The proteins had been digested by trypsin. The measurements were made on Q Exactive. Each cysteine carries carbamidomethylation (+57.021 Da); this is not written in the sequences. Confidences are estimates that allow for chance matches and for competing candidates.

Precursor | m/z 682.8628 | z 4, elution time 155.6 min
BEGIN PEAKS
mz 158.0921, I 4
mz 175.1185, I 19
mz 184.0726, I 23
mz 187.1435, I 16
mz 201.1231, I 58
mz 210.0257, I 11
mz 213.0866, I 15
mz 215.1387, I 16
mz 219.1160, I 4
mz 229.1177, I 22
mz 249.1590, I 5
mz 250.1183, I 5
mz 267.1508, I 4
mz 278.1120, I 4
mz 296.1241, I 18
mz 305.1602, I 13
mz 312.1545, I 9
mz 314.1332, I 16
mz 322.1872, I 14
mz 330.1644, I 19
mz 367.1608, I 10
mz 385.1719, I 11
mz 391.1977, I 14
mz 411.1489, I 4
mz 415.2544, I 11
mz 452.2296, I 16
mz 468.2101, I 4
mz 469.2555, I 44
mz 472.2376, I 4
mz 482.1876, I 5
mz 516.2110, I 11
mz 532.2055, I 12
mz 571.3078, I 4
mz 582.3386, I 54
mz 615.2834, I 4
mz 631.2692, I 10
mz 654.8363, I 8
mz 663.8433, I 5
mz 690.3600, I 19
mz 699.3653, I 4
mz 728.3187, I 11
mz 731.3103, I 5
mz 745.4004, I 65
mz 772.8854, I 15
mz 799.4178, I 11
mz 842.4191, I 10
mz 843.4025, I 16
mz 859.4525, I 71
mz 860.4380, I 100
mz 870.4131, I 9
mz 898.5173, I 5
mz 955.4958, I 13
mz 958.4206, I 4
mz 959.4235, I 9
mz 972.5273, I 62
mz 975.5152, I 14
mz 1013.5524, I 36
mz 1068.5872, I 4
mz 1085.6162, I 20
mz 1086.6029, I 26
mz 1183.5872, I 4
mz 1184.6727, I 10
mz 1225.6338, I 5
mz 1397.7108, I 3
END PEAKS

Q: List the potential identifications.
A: ITDIVKDLDPDTAM(ox)VLINYIFFR [99%]

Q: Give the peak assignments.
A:
158.0921,y1-NH3
175.1185,y1
187.1435,a2
201.1231,int DI-CO
213.0866,int DP
215.1387,b2
229.1177,int DI
250.1183,int NY-CO
278.1120,int NY
296.1241,int PDT-H2O
305.1602,y2-NH3
312.1545,b3-H2O
314.1332,int PDT
322.1872,y2
330.1644,b3
385.1719,int PDTA
391.1977,int INY
452.2296,y3-NH3
469.2555,y3
472.2376,int KDLD
532.2055,int PDTAM(ox)
582.3386,y4
654.8363,b12-H2O++
663.8433,b12++
690.3600,b13-H2O++
699.3653,b13++
745.4004,y5
772.8854,b14++
842.4191,y6-NH3
859.4525,y6
898.5173,b8
955.4958,y7-NH3
972.5273,y7
1013.5524,b9
1068.5872,y8-NH3
1085.6162,y8
1184.6727,y9
1225.6338,b11
1397.7108,b13